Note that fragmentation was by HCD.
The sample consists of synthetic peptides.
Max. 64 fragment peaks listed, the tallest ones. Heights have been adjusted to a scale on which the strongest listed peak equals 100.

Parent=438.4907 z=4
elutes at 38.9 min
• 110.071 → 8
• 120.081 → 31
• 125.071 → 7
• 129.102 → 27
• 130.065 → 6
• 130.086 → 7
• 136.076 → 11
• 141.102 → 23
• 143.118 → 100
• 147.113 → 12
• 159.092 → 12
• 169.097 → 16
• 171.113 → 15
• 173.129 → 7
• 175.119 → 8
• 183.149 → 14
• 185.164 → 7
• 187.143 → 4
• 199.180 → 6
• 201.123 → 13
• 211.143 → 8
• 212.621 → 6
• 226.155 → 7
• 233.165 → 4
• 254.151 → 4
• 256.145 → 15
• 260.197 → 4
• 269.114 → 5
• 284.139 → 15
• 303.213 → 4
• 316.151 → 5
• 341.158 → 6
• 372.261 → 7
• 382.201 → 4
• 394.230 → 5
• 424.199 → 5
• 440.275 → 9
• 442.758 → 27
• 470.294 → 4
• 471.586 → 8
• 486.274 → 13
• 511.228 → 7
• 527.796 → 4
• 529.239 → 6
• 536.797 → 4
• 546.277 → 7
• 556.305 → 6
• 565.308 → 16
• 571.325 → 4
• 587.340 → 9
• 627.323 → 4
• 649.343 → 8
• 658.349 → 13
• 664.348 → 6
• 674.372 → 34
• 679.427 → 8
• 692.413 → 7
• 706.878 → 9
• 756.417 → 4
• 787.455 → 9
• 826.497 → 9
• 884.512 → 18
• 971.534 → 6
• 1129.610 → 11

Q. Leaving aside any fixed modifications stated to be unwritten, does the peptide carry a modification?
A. None to report.

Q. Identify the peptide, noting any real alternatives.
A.
1) GIPAPWGTSPLSFHRK (very high, 99%)

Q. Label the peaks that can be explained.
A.
a2	143.118
y5	674.372
imm. F	120.081
y7^2+	442.758
y1-18	129.102
int(PA-28)	141.102
y7	884.512
y10^2+	565.308
int(PA)	169.097
b2	171.113
int(PW-28)	256.145
int(PW)	284.139
int(IP-28)	183.149
int(LS)	201.123
y11^2+	658.349
y8^2+	486.274
y1	147.113
imm. W	159.092
y10	1129.610
y4	587.340
y6	787.455
y12^2+	706.878
y3	440.275
imm. H	110.071
y11-18^2+	649.343
y12^3+	471.586
int(IP)	211.143
y1-17	130.086
int(LS-28)	173.129
y8	971.534
int(PWGTS)	529.239
y10-18^2+	556.305
int(PWG)	341.158
y6^2+	394.230
y2	303.213
y9-18^2+	527.796
y9^2+	536.797

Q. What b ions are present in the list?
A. b2.

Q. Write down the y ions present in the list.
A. y1, y2, y3, y4, y5, y6, y7, y8, y9, y10, y11 and y12.